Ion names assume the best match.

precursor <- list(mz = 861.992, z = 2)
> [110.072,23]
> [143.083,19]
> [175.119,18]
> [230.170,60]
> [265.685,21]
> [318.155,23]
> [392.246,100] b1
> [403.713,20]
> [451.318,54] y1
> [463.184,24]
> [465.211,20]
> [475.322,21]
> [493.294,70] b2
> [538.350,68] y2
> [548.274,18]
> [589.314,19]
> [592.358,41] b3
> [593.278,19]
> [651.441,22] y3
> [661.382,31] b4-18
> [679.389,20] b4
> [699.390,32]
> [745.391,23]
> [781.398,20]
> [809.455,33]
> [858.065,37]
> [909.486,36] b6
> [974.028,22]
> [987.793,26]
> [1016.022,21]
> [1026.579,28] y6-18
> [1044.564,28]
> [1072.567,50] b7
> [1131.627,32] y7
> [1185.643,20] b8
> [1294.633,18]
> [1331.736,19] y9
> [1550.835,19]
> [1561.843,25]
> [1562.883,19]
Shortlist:
1) [+304.2071]-STVSETYLSK[+304.2071] (very high, 99%)
Modifications: a TMTpro tag on the N-terminus and a TMTpro tag on K10
Matched intensity: 48%
Bond coverage: 8 of 9
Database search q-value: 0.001
Source protein: SLIT-ROBO Rho GTPase-activating protein 1 (SRGAP1, Q7Z6B7)
Location: 413-422
Protein's organism: Homo sapiens
Order taken from the database: E5-T6

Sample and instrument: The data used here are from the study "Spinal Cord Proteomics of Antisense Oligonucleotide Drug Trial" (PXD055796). Source species: Homo sapiens. Conditions of this sample: run type: fraction series; material: spinal cord tissue; extract: high-pH reversed-phase peptide fraction; fraction: 86. Digestion protease: trypsin. The instrument was Orbitrap Astral, and the fragmentation method was HCD.